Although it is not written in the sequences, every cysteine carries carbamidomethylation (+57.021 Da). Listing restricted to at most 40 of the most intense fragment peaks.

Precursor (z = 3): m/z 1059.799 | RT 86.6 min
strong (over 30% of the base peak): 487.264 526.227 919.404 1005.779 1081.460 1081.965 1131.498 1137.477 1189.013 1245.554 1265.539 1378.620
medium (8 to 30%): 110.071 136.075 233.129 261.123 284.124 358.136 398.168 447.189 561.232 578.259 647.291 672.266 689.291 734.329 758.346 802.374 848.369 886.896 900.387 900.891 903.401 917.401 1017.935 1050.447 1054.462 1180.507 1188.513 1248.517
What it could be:
1. YPADNQIDVGANDMSAHIQSMANSCPNTR: 99%
Modifications: only the fixed ones | Calculated monoisotopic mass: 3176.3710 Da | Bond coverage: 17 of 28 | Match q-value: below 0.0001 | Measured neutral mass: 3176.375 Da
Annotated peaks:
| m/z | ion |
|---|---|
| 487.264 | y4 |
| 647.291 | y5 |
| 734.329 | y6 |
| 848.369 | y7 |
| 919.404 | y8 |
| 1050.447 | y9 |
| 1137.477 | y10 |
| 1265.539 | y11 |
| 1378.620 | y12 |
| 758.346 | y13(2+) |
| 1081.460 | y20(2+) |
| 1188.513 | y22(2+) |
| 261.123 | b2 |
| 447.189 | b4 |
| 561.232 | b5 |
| 689.291 | b6 |
| 802.374 | b7 |
| 917.401 | b8 |
| 900.387 | b17(2+) |
| 1248.517 | y11-NH3 |
| 672.266 | b6-NH3 |
| 233.129 | a2 |
| 284.124 | PAD internal |
| 358.136 | DNQ internal |
| 398.168 | PADN internal |
| 526.227 | PADNQ internal |
| 110.071 | imm(H) |
| 136.075 | imm(Y) |
| 900.891 | b17(2+) M+1 |
| 1081.965 | y20(2+) M+1 |

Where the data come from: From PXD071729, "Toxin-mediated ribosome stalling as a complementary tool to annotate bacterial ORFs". Sample organism: Mycobacterium tuberculosis H37Rv. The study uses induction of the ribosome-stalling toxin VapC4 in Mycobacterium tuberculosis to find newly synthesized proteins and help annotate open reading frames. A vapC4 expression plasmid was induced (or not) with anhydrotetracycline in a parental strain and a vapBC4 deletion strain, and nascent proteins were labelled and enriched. The peptides result from digestion with trypsin. The spectra were recorded on Orbitrap Eclipse.